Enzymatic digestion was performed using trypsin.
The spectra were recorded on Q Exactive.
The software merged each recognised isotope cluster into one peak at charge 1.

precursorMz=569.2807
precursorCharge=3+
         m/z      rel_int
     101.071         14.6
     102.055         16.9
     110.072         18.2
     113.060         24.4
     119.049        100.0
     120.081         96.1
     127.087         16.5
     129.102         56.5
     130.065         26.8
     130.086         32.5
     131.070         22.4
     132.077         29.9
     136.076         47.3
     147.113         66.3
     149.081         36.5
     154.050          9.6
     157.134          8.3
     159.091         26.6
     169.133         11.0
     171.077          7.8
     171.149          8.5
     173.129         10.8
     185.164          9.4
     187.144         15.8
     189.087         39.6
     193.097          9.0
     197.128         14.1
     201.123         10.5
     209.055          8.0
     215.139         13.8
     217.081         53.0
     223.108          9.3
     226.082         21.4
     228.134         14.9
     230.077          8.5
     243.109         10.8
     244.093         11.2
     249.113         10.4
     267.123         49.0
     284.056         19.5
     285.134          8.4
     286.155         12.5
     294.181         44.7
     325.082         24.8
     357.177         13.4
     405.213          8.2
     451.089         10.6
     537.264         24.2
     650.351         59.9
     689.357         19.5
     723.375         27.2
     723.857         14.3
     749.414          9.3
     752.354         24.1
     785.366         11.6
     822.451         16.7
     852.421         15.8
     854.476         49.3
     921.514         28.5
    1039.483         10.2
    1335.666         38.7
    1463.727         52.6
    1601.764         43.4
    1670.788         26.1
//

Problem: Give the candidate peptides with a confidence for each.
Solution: NQQERDWVLNEFK
P(correct): 99%

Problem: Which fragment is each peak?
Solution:
101.071	imm. Q
102.055	imm. E
120.081	imm. F
129.102	y1-H2O
130.086	y1-NH3
147.113	y1
159.091	imm. W
226.082	b2-NH3
243.109	b2
294.181	y2
357.177	internal-LNE
405.213	y3-H2O
537.264	y4
650.351	y5
723.857	y11-NH3++
749.414	y6
1335.666	y10
1463.727	y11

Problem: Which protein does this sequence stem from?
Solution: RNA helicase (ddx5, F1Q5L6), residues 378 to 390.

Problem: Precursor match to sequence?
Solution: The m/z calculates to 569.2813, so the error is -1.0 ppm.